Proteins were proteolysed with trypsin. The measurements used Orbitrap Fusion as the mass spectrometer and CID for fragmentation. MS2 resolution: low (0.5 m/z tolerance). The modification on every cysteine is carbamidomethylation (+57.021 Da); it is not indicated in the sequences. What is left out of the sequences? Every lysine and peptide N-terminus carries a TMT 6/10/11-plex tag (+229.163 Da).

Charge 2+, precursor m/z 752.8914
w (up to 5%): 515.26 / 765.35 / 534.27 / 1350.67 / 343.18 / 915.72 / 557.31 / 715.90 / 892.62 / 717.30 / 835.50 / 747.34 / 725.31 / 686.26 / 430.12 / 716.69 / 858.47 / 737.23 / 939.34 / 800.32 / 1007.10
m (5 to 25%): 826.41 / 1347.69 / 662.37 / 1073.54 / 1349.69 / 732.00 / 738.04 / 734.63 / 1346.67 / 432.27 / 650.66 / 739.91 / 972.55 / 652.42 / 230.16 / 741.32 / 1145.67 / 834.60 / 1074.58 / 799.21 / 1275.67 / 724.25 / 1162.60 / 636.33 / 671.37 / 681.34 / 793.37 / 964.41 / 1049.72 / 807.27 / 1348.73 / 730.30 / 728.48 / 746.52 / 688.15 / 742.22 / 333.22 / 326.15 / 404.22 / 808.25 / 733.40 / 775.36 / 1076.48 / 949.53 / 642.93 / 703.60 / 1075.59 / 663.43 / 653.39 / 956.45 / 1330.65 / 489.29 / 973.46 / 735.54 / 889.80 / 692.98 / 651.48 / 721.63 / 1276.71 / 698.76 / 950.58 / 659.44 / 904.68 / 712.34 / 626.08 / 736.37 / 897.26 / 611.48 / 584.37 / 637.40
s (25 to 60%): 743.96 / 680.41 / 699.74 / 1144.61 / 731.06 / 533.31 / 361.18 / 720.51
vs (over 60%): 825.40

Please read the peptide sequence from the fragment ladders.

The precursor is at m/z 752.8914, its charge is 2+, and its neutral mass is 1503.768 Da.

y series, C-terminal end first, starting from the mass of water plus a proton (19.018):
y ion 343.18: +324.16 = an unassigned stretch
y ion 430.12: +86.94 = S
y ion 671.37: +241.25 = a gap, perhaps L/I + Q
y ion 728.48: +57.11 = G
y ion 825.40: +96.92 = P
y ion 972.55: +147.15 = F
y ion 1073.54: +100.99 = T
y ion 1144.61: +71.07 = A
The last y ion falls 360.17 short of MH+, which corresponds to M with the terminal +229.16

From a start of one proton (1.007), the b ions read from the N-terminal end:
b1 361.18: +360.17 = M with the terminal +229.16
b2 432.27: +71.09 = A
b3 533.31: +101.04 = T
b4 680.41: +147.10 = F
b6 834.60: +154.19 = a gap, perhaps G + P
b ion 1075.59: +240.99 = a gap, perhaps L/I + Q
b ion 1162.60: +87.01 = S
b ion 1330.65: +168.05 = a gap, perhaps A + P
The gap from the last b ion to the whole peptide (MH+, less water) is 156.11, which corresponds to R

Putting the steps together: MATFPG[240.99 Da]S[168.05 Da]R. This is not a full sequence.

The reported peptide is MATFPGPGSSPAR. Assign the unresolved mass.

Gap 240.99 -> PGS (241.106)
Gap 168.05 -> PA (168.090)
Whole peptide: calculated 1503.771 Da, measured 1503.768.

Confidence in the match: near certain
Fragment matches: 326.15 -> y3-NH3, 333.22 -> a1, 343.18 -> y3, 361.18 -> b1, 404.22 -> a2, 430.12 -> y4, 432.27 -> b2, 515.26 -> b3-H2O, 533.31 -> b3, 534.27 -> b3 isotope, 557.31 -> y6-NH3, 652.42 -> a4, 662.37 -> b4-H2O, 663.43 -> b4-H2O isotope, 671.37 -> y7, 680.41 -> b4, 681.34 -> b4 isotope, 728.48 -> y8, 743.96 -> precursor-H2O^2+, 825.40 -> y9, 826.41 -> y9 isotope, 834.60 -> b6, 835.50 -> b6 isotope, 972.55 -> y10, 973.46 -> y10 isotope, 1073.54 -> y11, 1074.58 -> y11 isotope, 1075.59 -> b9, 1144.61 -> y12, 1145.67 -> y12 isotope, 1162.60 -> b10, 1330.65 -> b12